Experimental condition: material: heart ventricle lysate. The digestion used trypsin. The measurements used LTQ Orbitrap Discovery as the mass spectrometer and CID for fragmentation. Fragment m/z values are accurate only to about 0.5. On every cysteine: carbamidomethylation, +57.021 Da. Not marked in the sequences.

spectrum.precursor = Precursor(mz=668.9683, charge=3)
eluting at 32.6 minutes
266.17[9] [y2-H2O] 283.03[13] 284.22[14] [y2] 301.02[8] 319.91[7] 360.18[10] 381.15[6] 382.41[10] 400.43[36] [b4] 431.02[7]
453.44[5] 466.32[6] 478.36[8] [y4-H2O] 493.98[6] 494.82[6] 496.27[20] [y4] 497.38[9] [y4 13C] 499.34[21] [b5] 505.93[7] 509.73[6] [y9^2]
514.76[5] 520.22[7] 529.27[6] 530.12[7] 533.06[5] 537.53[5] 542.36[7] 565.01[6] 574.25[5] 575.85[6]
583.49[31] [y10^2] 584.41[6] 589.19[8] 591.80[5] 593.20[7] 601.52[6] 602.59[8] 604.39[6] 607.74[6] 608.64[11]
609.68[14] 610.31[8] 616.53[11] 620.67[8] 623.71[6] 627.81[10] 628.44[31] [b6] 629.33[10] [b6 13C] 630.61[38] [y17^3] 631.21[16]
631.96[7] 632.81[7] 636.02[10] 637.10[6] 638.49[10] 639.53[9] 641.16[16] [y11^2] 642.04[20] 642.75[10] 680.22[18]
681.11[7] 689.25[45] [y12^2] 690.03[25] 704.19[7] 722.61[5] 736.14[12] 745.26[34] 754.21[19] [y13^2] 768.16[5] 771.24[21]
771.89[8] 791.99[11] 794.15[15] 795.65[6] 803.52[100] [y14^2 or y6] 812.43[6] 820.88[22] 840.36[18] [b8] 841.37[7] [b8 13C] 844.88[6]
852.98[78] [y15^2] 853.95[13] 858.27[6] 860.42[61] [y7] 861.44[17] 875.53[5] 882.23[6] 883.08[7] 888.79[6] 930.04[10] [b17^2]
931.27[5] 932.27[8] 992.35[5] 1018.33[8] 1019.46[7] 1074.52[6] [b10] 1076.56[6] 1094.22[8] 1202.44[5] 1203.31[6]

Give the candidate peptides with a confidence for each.
1) DGKVVEPDM[Oxidation]SAGFCPDHK (confidence 99%)

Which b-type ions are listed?
b4, b5, b6, b8, b10 and b17.